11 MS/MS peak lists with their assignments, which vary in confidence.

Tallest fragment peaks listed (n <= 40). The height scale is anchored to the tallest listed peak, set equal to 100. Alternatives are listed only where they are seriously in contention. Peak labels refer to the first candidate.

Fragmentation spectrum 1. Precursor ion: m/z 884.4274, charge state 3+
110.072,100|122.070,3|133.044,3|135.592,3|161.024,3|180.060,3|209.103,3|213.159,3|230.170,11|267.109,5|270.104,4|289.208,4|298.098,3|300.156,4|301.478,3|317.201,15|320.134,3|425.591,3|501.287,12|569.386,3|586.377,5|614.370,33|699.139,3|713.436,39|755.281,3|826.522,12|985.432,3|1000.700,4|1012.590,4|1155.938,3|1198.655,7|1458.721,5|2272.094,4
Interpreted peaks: y8 at 985.432; b1 at 317.201; b3 at 501.287; b4 at 614.370; b5 at 713.436; b6 at 826.522; b8 at 1012.590; b10 at 1198.655; b12 at 1458.721; a1 at 289.208; a4 at 586.377; int(HA) at 209.103; int(IV) at 213.159; int(EH) at 267.109; int(C[Carbamidomethyl]H) at 298.098; int(LAD) at 300.156; H immonium at 110.072; C(cam) immonium at 133.044; intact tag at 230.170
Call: [TMT6plex]-SPSIVLADADMEHAVEQC[Carbamidomethyl]HEAL (90%)
Share of listed intensity explained: 86%
Species: Homo sapiens
Precursor neutral mass: 2650.260 Da

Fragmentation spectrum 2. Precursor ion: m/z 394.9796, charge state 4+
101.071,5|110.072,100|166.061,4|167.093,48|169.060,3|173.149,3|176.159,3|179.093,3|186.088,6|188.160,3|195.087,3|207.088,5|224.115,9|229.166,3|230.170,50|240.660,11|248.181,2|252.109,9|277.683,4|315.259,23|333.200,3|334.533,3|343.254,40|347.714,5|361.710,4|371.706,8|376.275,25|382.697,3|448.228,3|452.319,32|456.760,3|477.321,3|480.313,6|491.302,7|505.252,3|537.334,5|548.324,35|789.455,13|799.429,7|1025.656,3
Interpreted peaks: y1 at 376.275; y2 at 491.302; y3 at 548.324; y4(2+) at 371.706; y5 at 799.429; y6(2+) at 456.760; b1 at 343.254; b2 at 480.313; b2(2+) at 240.660; b3 at 537.334; b4(2+) at 333.200; a1 at 315.259; a2 at 452.319; int(HG-CO) at 167.093; int(GQ) at 186.088; int(HG) at 195.087; int(GH[Carbamidomethyl]-CO) at 224.115; int(GH[Carbamidomethyl]) at 252.109; Q immonium at 101.071; H immonium at 110.072; intact tag at 230.170
Call: [TMT6plex]-LHGQLGH[Carbamidomethyl]GDK[TMT6plex] (75%)
Precursor neutral mass: 1575.889 Da

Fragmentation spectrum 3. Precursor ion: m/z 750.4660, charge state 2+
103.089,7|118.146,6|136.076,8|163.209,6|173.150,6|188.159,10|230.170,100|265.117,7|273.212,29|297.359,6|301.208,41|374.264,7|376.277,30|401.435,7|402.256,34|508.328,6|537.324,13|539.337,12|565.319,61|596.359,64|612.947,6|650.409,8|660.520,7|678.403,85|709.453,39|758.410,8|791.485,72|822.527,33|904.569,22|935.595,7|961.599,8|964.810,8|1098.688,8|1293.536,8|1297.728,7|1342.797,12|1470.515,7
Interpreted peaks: y1 at 376.277; y2 at 539.337; y3 at 596.359; y4 at 709.453; y5 at 822.527; y7 at 1098.688; b1 at 301.208; b2 at 402.256; b3 at 565.319; b4 at 678.403; b5 at 791.485; b6 at 904.569; b7 at 961.599; a1 at 273.212; a2 at 374.264; a3 at 537.324; a4 at 650.409; int(TY) at 265.117; Y immonium at 136.076; intact tag at 230.170
Call: [TMT6plex]-ATYLLLGYK[TMT6plex] (99%)
Share of listed intensity explained: 85%
Species: Homo sapiens
Precursor neutral mass: 1498.917 Da

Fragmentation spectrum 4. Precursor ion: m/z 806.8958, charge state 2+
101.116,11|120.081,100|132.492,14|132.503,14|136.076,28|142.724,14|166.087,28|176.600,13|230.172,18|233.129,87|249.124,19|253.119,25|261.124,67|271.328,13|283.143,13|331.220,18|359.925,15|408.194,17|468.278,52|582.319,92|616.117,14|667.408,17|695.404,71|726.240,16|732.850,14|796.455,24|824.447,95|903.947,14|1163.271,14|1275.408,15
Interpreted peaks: y1 at 166.087; y2 at 253.119; b1 at 331.220; b2 at 468.278; b3 at 582.319; b4 at 695.404; b5 at 824.447; a4 at 667.408; a5 at 796.455; int(PY-CO) at 233.129; int(PY) at 261.124; int(PYF) at 408.194; F immonium at 120.081; Y immonium at 136.076; intact tag at 230.172
Call: [TMT6plex]-THNLEPYFESF (99%)
Share of listed intensity explained: 78%
Species: Homo sapiens
Precursor neutral mass: 1611.777 Da

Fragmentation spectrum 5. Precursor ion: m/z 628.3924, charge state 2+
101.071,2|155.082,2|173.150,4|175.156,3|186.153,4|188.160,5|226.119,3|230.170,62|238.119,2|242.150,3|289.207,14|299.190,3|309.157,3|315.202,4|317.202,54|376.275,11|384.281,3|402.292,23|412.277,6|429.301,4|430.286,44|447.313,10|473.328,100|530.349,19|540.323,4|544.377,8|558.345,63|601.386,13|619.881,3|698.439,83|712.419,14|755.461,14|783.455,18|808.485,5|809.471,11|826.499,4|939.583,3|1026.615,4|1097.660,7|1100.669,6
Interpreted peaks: y1 at 376.275; y2 at 473.328; y4 at 601.386; y5 at 698.439; y6 at 826.499; y7 at 939.583; b1 at 317.202; b2 at 430.286; b3 at 558.345; b5 at 712.419; b6 at 783.455; y6-NH3 at 809.471; b2-H2O at 412.277; a1 at 289.207; a2 at 402.292; a3 at 530.349; a6 at 755.461; precursor-NH3(2+) at 619.881; int(PG) at 155.082; int(QP) at 226.119; int(IQ) at 242.150; Q immonium at 101.071; intact tag at 230.170
Call: [TMT6plex]-SIQPGAPK[TMT6plex] (99%)
Share of listed intensity explained: 88%
Species: Homo sapiens
Precursor neutral mass: 1254.770 Da

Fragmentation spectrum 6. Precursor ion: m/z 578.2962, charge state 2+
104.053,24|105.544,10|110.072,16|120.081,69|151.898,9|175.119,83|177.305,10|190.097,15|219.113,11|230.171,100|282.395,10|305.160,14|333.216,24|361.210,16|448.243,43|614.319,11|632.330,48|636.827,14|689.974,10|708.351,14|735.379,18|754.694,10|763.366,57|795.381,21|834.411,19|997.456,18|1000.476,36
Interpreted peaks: y1 at 175.119; y6 at 708.351; y7 at 795.381; b1 at 361.210; b2 at 448.243; b4 at 632.330; b5 at 763.366; b6 at 834.411; y2-NH3 at 305.160; b4-H2O at 614.319; a1 at 333.216; a5 at 735.379; int(AF) at 219.113; M immonium at 104.053; F immonium at 120.081; intact tag at 230.171
Call: [TMT6plex]-MSPSMAFR (99%)
Share of listed intensity explained: 78%
Species: Homo sapiens
Precursor neutral mass: 1154.578 Da

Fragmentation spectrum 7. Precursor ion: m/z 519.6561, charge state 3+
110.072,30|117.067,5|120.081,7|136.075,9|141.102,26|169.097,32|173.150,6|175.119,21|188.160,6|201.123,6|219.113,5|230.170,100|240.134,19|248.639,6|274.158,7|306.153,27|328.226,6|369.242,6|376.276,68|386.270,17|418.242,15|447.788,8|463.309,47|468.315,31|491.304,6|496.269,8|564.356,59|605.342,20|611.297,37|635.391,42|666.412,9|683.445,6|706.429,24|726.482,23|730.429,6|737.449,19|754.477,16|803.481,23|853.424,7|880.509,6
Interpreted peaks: y1 at 376.276; y2 at 463.309; y3 at 564.356; y4 at 635.391; y5 at 706.429; y6 at 803.481; b1 at 386.270; b4 at 683.445; b5 at 754.477; b2-NH3 at 468.315; b4-NH3 at 666.412; b5-NH3 at 737.449; a5 at 726.482; int(AP-CO) at 141.102; int(AP) at 169.097; int(APA) at 240.134; intact tag at 230.170
Call: [TMT6plex]-RVPTAPAATSK[TMT6plex] (99%)
Share of listed intensity explained: 68%
Species: Homo sapiens
Precursor neutral mass: 1555.946 Da

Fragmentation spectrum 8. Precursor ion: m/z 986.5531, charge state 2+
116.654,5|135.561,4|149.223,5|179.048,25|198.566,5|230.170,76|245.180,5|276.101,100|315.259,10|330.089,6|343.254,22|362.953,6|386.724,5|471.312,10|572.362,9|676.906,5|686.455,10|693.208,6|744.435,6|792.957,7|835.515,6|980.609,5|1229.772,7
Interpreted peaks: y1 at 179.048; y2 at 276.101; b1 at 343.254; b2 at 471.312; b3 at 572.362; a1 at 315.259; intact tag at 230.170
Call: [TMT6plex]-LQTIWK[TMT6plex]EEPIPC[Carbamidomethyl] (80%)
Precursor neutral mass: 1971.092 Da

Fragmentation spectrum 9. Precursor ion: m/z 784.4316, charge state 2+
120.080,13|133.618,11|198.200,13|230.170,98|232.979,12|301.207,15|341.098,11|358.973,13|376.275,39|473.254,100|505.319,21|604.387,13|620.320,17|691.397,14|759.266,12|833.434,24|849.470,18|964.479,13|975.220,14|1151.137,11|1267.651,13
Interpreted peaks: y1 at 376.275; y2 at 505.319; y3 at 604.387; y5 at 849.470; y9 at 1267.651; b1 at 301.207; b3 at 473.254; b4 at 620.320; b6 at 833.434; b7 at 964.479; F immonium at 120.080; intact tag at 230.170
Call: [TMT6plex]-AGDFVNMVEK[TMT6plex] (99%)
Share of listed intensity explained: 78%
Species: Homo sapiens
Precursor neutral mass: 1566.849 Da

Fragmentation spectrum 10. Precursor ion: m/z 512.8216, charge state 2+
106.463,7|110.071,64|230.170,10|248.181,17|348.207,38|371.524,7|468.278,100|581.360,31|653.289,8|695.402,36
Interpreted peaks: b2 at 468.278; b3 at 581.360; b4 at 695.402; b4(2+) at 348.207; H immonium at 110.071; intact tag at 230.170
Call: [TMT6plex]-THINIVV (85%)
Share of listed intensity explained: 88%
Precursor neutral mass: 1023.629 Da

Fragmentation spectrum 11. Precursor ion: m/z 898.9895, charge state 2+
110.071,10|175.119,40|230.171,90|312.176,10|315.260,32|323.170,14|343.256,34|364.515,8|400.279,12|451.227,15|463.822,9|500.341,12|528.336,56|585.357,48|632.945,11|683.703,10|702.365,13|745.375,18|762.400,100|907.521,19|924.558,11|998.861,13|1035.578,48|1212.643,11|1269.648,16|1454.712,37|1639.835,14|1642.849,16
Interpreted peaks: y1 at 175.119; y2 at 312.176; y6 at 762.400; y10 at 1212.643; y11 at 1269.648; y13 at 1454.712; b1 at 343.256; b2 at 400.279; b3 at 528.336; b4 at 585.357; b7 at 907.521; b8 at 1035.578; y6-NH3 at 745.375; a1 at 315.260; a3 at 500.341; int(PPQ) at 323.170; int(PPQQ) at 451.227; H immonium at 110.071; intact tag at 230.171
Call: [TMT6plex]-LGQGPPQQPPQQHR (99%)
Share of listed intensity explained: 86%
Species: Homo sapiens
Precursor neutral mass: 1795.964 Da

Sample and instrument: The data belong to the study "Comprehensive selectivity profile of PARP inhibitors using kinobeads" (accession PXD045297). Organism(s): Homo sapiens. Kinobeads competition pull-down with PARP inhibitors (olaparib, talazoparib, niraparib) in a lysate mix of human cell lines and placenta, in a 9-point dose-response with TMT quantification. The aim is to find kinase off-targets of each inhibitor. Cleaved with trypsin.